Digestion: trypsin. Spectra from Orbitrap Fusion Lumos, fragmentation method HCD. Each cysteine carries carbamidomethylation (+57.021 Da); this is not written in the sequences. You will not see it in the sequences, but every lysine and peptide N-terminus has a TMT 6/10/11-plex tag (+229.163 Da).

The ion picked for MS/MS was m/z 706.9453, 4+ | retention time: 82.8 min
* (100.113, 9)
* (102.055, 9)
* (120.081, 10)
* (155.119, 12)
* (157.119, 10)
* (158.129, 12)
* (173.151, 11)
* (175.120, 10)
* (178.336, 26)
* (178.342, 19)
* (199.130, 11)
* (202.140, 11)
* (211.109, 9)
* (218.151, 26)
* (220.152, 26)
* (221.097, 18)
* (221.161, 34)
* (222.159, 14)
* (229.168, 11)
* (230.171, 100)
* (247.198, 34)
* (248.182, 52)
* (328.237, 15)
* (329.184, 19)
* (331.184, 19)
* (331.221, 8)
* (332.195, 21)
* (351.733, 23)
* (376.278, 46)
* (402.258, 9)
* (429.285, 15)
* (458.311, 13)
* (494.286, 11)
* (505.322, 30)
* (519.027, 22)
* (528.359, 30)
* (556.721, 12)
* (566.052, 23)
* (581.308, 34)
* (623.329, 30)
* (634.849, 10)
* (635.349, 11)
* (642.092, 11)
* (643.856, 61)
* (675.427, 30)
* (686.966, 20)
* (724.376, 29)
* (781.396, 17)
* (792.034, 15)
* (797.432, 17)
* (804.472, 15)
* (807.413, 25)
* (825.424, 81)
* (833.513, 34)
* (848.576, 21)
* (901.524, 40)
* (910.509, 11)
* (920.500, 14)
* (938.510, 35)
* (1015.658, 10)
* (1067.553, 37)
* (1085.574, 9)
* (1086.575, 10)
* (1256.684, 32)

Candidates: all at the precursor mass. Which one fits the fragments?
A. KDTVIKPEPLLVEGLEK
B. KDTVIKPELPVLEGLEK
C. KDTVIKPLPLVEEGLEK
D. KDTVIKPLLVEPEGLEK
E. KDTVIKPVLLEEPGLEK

Answer: D, KDTVIKPLLVEPEGLEK. Matches (b and y ions) = 9 for A, 9 for B, 11 for C, 15 for D and 10 for E.

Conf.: 99%
Fragment matches:
  102.055 imm(E)
  230.171 intact tag
  351.733 b2++
  376.278 y1
  402.258 b3++
  458.311 b6+++
  505.322 y2
  528.359 b8+++
  566.052 b9+++
  642.092 b11+++
  675.427 y4
  686.966 b6++
  792.034 b8++
  804.472 y5
  848.576 b9++
  901.524 y6
  1015.658 b5